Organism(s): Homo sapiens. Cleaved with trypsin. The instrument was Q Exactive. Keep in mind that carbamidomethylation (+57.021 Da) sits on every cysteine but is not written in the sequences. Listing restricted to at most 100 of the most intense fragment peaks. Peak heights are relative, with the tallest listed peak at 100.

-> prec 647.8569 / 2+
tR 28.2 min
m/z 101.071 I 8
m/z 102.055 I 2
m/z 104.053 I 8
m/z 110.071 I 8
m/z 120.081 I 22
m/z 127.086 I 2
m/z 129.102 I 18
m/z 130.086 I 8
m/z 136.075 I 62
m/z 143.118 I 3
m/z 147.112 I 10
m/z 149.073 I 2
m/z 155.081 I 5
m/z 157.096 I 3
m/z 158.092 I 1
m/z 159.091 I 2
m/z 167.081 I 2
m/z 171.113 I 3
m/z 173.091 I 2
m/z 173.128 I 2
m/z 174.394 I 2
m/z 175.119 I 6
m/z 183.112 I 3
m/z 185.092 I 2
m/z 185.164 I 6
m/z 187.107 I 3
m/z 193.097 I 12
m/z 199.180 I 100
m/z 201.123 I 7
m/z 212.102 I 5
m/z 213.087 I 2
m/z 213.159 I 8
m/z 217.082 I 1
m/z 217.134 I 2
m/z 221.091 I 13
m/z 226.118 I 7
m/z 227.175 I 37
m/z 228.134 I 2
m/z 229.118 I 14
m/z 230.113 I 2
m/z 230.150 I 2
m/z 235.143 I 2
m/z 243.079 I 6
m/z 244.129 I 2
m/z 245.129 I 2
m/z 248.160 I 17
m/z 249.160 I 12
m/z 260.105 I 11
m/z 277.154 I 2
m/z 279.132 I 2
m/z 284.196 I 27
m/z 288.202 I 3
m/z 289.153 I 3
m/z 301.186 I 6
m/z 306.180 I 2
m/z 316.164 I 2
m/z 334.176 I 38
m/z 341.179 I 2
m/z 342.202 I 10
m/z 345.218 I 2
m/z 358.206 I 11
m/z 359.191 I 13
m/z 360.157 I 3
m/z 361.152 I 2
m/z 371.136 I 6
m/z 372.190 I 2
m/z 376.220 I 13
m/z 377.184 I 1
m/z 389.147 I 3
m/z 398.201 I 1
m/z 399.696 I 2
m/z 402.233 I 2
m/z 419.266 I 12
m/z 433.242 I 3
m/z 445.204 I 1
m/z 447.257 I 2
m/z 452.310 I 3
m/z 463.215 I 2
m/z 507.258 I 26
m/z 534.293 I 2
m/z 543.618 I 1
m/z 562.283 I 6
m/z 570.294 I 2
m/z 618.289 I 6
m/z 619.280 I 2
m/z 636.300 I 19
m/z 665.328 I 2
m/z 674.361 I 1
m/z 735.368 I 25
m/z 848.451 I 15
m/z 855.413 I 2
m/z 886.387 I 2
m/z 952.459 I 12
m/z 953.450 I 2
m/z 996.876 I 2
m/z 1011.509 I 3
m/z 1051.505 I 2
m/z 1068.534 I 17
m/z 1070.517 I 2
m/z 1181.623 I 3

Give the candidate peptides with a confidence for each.
ILGYIVEMQTK
Match confidence: firm

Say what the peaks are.
101.07 is immonium Q, 102.06 is immonium E, 104.05 is immonium M, 129.10 is y1-H2O, 130.09 is y1-NH3, 136.08 is immonium Y, 143.12 is internal LG-CO, 147.11 is y1, 171.11 is internal LG, 185.16 is internal IV-CO, 193.10 is internal GY-CO, 199.18 is a2, 201.12 is internal VE-CO, 212.10 is internal QT-H2O, 213.16 is internal IV, 221.09 is internal GY, 227.18 is b2, 229.12 is internal VE, 230.11 is internal QT, 230.15 is y2-H2O, 248.16 is y2, 249.16 is internal YI-CO, 260.11 is internal MQ, 277.15 is internal YI, 284.20 is b3, 334.18 is internal LGY, 342.20 is internal IVE, 358.21 is y3-H2O, 359.19 is y3-NH3, 360.16 is internal VEM, 361.15 is internal MQT, 371.14 is internal EMQ-H2O, 376.22 is y3, 389.15 is internal EMQ, 419.27 is a4, 433.24 is internal GYIV, 447.26 is b4, 507.26 is y4, 618.29 is y5-H2O, 636.30 is y5, 735.37 is y6, 848.45 is y7, 1011.51 is y8, 1051.51 is y9-NH3, 1068.53 is y9, 1181.62 is y10

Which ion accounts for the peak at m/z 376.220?
The m/z 376.220 peak is y3, meaning the last 3 residues (QTK), charge 1+.